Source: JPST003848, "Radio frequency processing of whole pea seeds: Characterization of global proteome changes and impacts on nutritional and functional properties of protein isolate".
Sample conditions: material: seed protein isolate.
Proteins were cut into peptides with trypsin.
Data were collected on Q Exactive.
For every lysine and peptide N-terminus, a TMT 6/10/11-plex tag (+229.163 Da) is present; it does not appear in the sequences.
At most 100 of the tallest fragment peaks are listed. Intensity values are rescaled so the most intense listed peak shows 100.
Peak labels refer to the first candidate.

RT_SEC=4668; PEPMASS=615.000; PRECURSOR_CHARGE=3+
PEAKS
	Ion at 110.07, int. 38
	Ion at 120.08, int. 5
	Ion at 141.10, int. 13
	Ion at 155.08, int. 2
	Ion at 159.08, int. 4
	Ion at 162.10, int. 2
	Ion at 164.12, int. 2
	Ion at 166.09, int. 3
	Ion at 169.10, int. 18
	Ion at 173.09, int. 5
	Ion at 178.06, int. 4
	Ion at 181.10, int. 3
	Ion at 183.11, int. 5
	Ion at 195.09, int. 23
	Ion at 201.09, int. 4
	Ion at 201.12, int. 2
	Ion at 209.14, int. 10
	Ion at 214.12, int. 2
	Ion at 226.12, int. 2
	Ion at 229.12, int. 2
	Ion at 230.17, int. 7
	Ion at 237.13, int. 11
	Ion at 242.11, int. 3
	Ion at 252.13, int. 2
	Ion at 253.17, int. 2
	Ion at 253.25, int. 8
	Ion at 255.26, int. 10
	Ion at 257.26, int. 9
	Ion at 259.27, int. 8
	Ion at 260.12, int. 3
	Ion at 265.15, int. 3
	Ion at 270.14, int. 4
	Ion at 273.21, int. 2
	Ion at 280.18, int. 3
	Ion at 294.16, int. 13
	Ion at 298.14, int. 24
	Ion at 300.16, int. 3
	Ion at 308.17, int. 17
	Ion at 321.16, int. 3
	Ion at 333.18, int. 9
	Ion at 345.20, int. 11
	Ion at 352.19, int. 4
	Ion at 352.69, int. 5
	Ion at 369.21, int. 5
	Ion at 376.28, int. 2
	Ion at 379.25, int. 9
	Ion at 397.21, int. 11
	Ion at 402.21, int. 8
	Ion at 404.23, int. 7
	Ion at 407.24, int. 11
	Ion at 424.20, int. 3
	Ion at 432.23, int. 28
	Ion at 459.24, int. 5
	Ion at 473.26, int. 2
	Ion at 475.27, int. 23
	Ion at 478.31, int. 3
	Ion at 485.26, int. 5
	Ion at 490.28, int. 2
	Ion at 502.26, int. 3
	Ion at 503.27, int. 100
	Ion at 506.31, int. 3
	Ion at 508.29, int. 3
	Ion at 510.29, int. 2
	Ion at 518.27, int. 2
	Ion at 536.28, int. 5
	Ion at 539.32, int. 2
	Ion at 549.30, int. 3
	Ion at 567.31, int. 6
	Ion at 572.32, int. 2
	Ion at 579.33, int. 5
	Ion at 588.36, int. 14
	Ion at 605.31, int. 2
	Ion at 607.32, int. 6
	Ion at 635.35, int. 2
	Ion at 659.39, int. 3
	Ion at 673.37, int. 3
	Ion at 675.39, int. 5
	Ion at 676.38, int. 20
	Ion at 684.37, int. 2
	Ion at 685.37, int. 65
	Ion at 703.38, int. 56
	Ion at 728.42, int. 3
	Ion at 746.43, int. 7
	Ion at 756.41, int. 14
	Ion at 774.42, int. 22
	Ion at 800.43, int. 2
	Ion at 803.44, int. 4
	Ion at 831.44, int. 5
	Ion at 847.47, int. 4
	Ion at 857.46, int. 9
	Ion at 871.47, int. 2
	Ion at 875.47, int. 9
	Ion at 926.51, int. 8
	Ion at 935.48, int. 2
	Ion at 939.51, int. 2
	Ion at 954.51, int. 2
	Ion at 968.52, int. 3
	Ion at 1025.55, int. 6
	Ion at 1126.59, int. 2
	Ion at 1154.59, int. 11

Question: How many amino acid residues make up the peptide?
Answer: Its length is 16 residues.

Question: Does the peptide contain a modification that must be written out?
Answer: Negative.

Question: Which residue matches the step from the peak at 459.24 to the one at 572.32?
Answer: The separation is 113.08, consistent with leucine or isoleucine (L/I) at residue mass 113.08.

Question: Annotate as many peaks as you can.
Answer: y1 166.09 | y2 265.15 | y3 402.21 | y4 459.24 | y5 572.32 | y7 800.43 | y8 871.47 | y9 968.52 | b1 345.20 | b2 432.23 | b3 503.27 | b5 703.38 | b6 774.42 | b7 875.47 | b3-H2O 485.26 | b5-H2O 685.37 | b6-H2O 756.41 | b7-H2O 857.46 | b8-H2O 954.51 | b9-H2O 1025.55 | b10-H2O 1154.59 | a2 404.23 | a3 475.27 | a5 675.39 | a6 746.43 | a7 847.47 | internal PA-CO 141.10 | internal AT-H2O 155.08 | internal SA 159.08 | internal PA 169.10 | internal AT 173.09 | internal IS-H2O 183.11 | internal GH 195.09 | internal AE 201.09 | internal IS 201.12 | internal HV-CO 209.14 | internal EV 229.12 | internal HV 237.13 | internal SAT-H2O 242.11 | internal ATP-H2O 252.13 | internal SAT 260.12 | internal ATP 270.14 | internal GHV 294.16 | internal PAE 298.14 | internal AEV 300.16 | internal LGH 308.17 | internal PAEV 397.21 | internal VLGH 407.24 | internal PAEVL 510.29 | internal PAEVLG 567.31 | imm F 120.08 | tag ion 230.17

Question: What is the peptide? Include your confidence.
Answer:
#1 DSAISATPAEVLGHVF, 0.99

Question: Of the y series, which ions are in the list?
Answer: y1, y2, y3, y4, y5, y7, y8 and y9.

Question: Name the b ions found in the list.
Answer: b1, b2, b3, b5, b6 and b7.

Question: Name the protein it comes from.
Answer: Cupin type-1 domain-containing protein (KIW84_032049, A0A9D4XTC5, Pisum sativum), residues 517 to 532.